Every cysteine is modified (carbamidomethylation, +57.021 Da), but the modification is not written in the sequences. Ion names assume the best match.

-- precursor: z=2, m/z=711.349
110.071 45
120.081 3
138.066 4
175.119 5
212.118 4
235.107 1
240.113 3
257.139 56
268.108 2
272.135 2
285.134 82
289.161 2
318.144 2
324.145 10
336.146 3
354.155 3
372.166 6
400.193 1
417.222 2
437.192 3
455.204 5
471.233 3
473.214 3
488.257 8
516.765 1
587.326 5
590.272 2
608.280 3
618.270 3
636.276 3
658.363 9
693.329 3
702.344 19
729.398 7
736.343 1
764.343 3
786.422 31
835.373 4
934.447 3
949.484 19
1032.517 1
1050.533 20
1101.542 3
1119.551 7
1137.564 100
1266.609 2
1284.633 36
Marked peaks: 175.119 y1 +R | 289.161 y2 +N | 417.222 y3 +Q | 488.257 y4 +A | 587.326 y5 +V | 658.363 y6 +A | 729.398 y7 +A | 786.422 y8 +G | 949.484 y9 +Y | 1050.533 y10 +T | 1137.564 y11 +S | 1284.633 y12 +F | 285.134 b2 +HF | 372.166 b3 +S | 473.214 b4 +T | 636.276 b5 +Y | 764.343 b7 +GA | 835.373 b8 +A | 934.447 b9 +V | 272.135 y2-NH3 | 400.193 y3-NH3 | 471.233 y4-NH3 | 1032.517 y10-H2O | 516.765 y10-H2O 2+ | 1119.551 y11-H2O | 354.155 b3-H2O | 455.204 b4-H2O | 618.270 b5-H2O | 257.139 a2 | 608.280 a5 | 736.343 a7 | 702.344 precursor-H2O 2+ | 235.107 int FS | 110.071 Imm-H | 120.081 Imm-F
Interpretation: HFSTYGAAVAQNR (99%)
Modifications: none
Elemental formula: C62H92N20O19
Theoretical neutral mass: 1420.6848 Da
Intensity explained: 93%
Cleavages seen: 12 of 12
Order not shown by the fragments: none

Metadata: Sample conditions: run type: standard. MS/MS fragmentation: HCD. Origin: chemical peptide synthesis.